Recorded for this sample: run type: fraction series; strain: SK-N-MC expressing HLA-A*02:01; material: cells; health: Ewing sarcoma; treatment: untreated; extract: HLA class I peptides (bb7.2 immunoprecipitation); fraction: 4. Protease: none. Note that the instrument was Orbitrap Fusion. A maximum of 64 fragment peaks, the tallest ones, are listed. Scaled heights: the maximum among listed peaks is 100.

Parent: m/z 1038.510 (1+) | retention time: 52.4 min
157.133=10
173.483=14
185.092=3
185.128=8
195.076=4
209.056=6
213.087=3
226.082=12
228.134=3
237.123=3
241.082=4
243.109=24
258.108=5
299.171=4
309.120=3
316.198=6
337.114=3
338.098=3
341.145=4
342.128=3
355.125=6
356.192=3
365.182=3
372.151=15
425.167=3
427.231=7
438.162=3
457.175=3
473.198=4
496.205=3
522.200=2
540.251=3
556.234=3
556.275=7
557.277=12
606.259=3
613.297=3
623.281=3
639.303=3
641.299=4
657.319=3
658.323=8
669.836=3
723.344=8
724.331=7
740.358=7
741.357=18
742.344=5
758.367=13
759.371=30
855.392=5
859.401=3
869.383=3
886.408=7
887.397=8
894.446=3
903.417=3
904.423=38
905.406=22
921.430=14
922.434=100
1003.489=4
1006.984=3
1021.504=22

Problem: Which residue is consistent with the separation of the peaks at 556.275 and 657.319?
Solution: The distance between the peaks is 101.044, which fits the residue mass of threonine (T), 101.048.

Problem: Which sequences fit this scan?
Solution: ALNQETTYV
Probability: 99%

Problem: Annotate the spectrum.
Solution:
a2: 157.133
b2: 185.128
b3: 299.171
int. LNQ: 356.192
int. NQE: 372.151
b4: 427.231
int. NQET: 473.198
b5: 556.275
b6-H2O: 639.303
b6: 657.319
b7: 758.367
b8-H2O: 903.417
b8: 921.430

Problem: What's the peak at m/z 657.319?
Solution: m/z 657.319 = b6; the first 6 residues (ALNQET), charge 1+.

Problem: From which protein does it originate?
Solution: GPN-loop GTPase 1 (GPN1, Q9HCN4), residues 212 to 220.

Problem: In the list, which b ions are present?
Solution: b2, b3, b4, b5, b6, b7 and b8.